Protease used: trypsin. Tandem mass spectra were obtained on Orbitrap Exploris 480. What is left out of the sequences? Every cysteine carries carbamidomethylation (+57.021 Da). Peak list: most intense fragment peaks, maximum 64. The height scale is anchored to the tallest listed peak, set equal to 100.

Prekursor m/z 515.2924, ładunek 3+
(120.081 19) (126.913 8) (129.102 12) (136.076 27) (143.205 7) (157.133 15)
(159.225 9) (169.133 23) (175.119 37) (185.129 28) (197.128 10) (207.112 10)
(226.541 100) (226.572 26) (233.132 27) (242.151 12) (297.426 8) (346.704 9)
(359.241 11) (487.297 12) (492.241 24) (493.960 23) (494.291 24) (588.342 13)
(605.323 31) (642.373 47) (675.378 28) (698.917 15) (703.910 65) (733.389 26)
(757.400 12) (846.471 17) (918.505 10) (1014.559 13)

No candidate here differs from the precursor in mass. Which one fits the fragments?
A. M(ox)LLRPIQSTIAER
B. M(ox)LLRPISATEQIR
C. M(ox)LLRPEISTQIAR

C - M(ox)LLRPEISTQIAR. Ion matches (b and y): 4 for A, 4 for B and 8 for C.

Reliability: 0.99
Marked peaks:
642.373: y11++
175.119: y1
675.378: y6
233.132: a2
494.291: prec-CH4SO+++ M+1
493.960: prec-CH4SO+++
698.917: y12++
588.342: y5
1014.559: y9
487.297: y4
359.241: y3
197.128: b2-CH4SO